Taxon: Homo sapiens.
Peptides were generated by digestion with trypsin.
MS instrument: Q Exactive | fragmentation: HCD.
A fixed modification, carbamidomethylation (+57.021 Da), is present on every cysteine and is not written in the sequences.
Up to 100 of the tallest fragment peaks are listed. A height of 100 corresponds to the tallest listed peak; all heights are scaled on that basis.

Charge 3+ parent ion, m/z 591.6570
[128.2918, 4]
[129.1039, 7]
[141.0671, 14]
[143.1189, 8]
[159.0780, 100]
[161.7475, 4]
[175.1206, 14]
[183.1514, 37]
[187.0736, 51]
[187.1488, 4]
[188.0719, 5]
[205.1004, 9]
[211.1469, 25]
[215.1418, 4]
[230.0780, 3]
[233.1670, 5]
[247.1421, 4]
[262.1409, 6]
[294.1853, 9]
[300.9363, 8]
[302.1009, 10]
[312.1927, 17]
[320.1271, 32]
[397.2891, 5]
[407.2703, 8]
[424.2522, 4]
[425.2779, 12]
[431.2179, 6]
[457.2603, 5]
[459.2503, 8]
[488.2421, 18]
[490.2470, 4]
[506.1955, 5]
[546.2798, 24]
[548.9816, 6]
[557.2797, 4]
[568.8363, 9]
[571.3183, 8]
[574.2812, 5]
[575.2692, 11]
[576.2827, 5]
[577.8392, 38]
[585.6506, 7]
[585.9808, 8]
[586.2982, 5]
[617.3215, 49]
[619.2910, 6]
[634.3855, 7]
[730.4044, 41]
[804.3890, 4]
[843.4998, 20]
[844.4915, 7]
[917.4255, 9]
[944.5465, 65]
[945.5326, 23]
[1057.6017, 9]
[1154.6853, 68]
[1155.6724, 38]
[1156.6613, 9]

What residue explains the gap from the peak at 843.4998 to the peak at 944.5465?
Here the gap is 101.0467, a match for threonine (T) with its residue mass of 101.0477.

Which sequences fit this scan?
DADGFLPITLIASFHR
Assignment confidence: 99%

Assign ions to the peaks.
159.0780 -> a2 | 1154.6853 -> y10 | 944.5465 -> y8 | 187.0736 -> b2 | 617.3215 -> y5 | 730.4044 -> y6 | 577.8392 -> y10++ | 183.1514 -> int(LP-CO) | 320.1271 -> int(DGF) | 211.1469 -> int(LP) | 546.2798 -> y4 | 843.4998 -> y7 | 312.1927 -> int(PIT) | 175.1206 -> y1 | 425.2779 -> int(LPIT) | 302.1009 -> b3 | 1057.6017 -> y9 | 205.1004 -> int(GF) | 568.8363 -> y10-H2O++ | 294.1853 -> int(PIT-H2O) | 585.9808 -> parent-NH3+++ | 459.2503 -> y3 | 634.3855 -> y11++ | 585.6506 -> parent-H2O+++ | 506.1955 -> b5 | 215.1418 -> int(IT)

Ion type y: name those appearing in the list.
y1, y3, y4, y5, y6, y7, y8, y9, y10 and y11.

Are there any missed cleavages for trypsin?
The peptide contains none.